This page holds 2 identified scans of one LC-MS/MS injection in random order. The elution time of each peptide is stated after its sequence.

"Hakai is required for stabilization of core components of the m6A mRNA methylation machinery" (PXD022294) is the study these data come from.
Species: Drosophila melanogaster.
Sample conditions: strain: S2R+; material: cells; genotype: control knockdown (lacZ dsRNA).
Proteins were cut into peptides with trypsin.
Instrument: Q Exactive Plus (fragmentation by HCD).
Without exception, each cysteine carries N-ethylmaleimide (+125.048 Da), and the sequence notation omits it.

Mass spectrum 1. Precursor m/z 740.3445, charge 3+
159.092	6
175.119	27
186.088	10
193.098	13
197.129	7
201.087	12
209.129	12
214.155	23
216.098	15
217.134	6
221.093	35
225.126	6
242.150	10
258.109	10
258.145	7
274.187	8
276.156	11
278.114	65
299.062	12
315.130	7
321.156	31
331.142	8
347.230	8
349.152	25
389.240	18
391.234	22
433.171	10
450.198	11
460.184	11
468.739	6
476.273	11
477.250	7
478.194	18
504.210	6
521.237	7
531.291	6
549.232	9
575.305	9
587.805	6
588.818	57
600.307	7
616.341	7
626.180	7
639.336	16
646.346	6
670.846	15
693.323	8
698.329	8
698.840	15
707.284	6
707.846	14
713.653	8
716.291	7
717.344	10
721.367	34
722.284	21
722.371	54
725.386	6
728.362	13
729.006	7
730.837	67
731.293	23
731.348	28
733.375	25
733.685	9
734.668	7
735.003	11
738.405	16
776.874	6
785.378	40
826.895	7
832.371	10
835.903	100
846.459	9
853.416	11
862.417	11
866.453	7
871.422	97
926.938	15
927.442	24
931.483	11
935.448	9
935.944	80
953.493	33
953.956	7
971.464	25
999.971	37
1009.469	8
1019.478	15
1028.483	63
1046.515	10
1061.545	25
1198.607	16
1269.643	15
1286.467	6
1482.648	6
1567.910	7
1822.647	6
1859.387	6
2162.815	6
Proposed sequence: YGGAQ(+0.98)ATNDAAHSQISAADLEK (prob. 99%)
Fragment assignments:
186.088 → int GGA
193.098 → a2
201.087 → int AQ(+0.98)
214.155 → int QI-CO
216.098 → int TN
221.093 → b2
242.150 → int QI
258.109 → int GAQ(+0.98)
258.145 → y2-H2O
276.156 → y2
278.114 → b3
315.130 → int GGAQ(+0.98)
321.156 → a4
331.142 → b4-H2O
349.152 → b4
389.240 → y3
450.198 → a5
460.184 → b5-H2O
478.194 → b5
521.237 → a6
549.232 → b6
575.305 → y5
646.346 → y6
670.846 → y13(2+)
728.362 → y14(2+)
733.375 → y7
734.668 → precursor-NH3(3+)
735.003 → precursor-NH3(3+)+i
776.874 → y15-NH3(2+)
785.378 → y15(2+)
826.895 → y16-H2O(2+)
835.903 → y16(2+)
846.459 → y8
862.417 → y17-H2O(2+)
871.422 → y17(2+)
926.938 → y18-H2O(2+)
927.442 → y18-H2O(2+)+i
935.944 → y18(2+)
971.464 → y19(2+)
999.971 → y20(2+)
1019.478 → y21-H2O(2+)
1028.483 → y21(2+)
1061.545 → y10
1198.607 → y11
1269.643 → y12
Elution time: 95.7 minutes

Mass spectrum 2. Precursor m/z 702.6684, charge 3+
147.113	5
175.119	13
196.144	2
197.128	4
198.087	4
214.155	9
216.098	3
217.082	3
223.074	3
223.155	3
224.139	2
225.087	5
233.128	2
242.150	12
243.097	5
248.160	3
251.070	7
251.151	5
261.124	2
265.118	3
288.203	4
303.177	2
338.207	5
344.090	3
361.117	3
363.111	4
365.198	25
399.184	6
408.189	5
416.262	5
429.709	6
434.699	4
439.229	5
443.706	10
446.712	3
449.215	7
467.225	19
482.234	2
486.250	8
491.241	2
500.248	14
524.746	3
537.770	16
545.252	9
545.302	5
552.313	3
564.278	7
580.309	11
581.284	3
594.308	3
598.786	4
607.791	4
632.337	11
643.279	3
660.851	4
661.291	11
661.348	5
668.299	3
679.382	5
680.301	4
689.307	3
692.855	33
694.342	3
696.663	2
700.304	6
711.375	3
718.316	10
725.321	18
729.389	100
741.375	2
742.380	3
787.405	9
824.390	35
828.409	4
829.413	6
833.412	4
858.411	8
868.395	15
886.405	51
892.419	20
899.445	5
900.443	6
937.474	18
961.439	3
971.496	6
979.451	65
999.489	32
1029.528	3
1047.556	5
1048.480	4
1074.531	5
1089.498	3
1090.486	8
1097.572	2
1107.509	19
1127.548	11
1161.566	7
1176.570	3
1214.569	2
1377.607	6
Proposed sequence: EYRPDGPALQSM(+31.99)PSEQIR (prob. 90%)
Fragment assignments:
175.119 → y1
198.087 → int QS-H2O
214.155 → int LQ-CO
216.098 → int QS
217.082 → int SE
223.074 → int SM(+31.99)-CO
242.150 → int LQ
251.070 → int SM(+31.99)
265.118 → a2
288.203 → y2
365.198 → y6(2+)
399.184 → b7-H2O(2+)
408.189 → b7(2+)
416.262 → y3
434.699 → b8-H2O(2+)
443.706 → b8(2+)
446.712 → y7(2+)
449.215 → b3
491.241 → b9-H2O(2+)
500.248 → b9(2+)
545.252 → y9-H2O(2+)
545.302 → y4
564.278 → b10(2+)
598.786 → b11-H2O(2+)
607.791 → b11(2+)
632.337 → y5
643.279 → b5-H2O
661.291 → b5
680.301 → b12-H2O(2+)
689.307 → b12(2+)
696.663 → precursor-H2O(3+)
700.304 → b6-H2O
711.375 → y6-H2O
718.316 → b6
729.389 → y6
858.411 → a8
868.395 → b8-H2O
886.405 → b8
892.419 → y7
961.439 → y8-H2O
971.496 → a9
979.451 → y8
999.489 → b9
1089.498 → y9-H2O
1090.486 → y9-NH3
1107.509 → y9
1127.548 → b10
1214.569 → b11
1377.607 → b12
Elution time: 94.6 minutes